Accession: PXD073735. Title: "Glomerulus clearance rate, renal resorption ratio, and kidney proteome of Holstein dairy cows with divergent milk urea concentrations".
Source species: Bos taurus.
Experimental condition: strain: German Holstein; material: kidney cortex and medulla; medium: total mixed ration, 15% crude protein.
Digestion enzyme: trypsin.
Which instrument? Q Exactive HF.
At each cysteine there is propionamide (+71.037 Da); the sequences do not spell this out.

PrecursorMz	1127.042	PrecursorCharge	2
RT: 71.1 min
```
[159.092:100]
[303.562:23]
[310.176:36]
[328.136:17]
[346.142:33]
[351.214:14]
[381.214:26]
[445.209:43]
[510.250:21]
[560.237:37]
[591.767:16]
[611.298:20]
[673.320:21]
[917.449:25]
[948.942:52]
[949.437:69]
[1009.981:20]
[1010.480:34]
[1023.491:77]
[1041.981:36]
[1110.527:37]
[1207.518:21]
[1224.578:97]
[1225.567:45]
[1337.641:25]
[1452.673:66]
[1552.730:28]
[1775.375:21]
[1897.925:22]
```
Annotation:
310.176 y2
381.214 y3
510.250 y4
611.298 y5
1023.491 y9
1110.527 y10
1224.578 y11
1337.641 y12
1452.673 y13
948.942 y17++
1041.981 y18++
1207.518 y11-NH3
1009.981 y18-CH4SO++
346.142 int PTM[+15.9949]
445.209 int PTM[+15.9949]V
560.237 int PTM[+15.9949]VD
673.320 int PTM[+15.9949]VDI
159.092 imm W
949.437 y17++ isotope
1010.480 y18-CH4SO++ isotope
Sequence: AVWPTM[+15.9949]VDINSPDSLTEAYK
Match confidence: 95%
Modified residues: oxidation on M6
Molecular formula: C100H153N23O34S
Calculated mass: 2252.0671 Da
Intensity explained: 80%
Bonds covered: 11 of 19
Protein match: Peroxisomal acyl-coenzyme A oxidase 1 (ACOX1, Q3SZP5)
Protein positions: 469-488
Organism: Bos taurus
Termini: one end was not made by the enzyme